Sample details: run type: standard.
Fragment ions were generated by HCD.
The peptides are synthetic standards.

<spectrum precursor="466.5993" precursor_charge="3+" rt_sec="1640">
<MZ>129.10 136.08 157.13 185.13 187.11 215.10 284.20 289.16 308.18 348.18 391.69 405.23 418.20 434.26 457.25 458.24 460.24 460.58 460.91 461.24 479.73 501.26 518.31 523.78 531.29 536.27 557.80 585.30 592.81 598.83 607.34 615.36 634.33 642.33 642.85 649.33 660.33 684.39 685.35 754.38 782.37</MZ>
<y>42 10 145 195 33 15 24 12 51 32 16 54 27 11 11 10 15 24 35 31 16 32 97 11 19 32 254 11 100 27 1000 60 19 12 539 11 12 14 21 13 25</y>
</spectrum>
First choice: LAVLRGQELENR
Confidence: almost certain, 99%
Modified residues: none | Molecular formula: C59H104N20O19 | Theoretical neutral mass: 1396.7787 Da | Bond coverage: 8 of 11 | Precursor neutral mass: 1396.776 Da | Order not shown by the fragments: R5-Q7, N11-R12
Peak assignments:
607.34: y10(2+)
642.85: y11(2+)
557.80: y9(2+)
185.13: b2
157.13: a2
405.23: y10(3+)
501.26: y8(2+)
598.83: y10-17(2+)
418.20: y3
284.20: b3
634.33: y11-17(2+)
531.29: y4
660.33: y5
289.16: y2
434.26: b8(2+)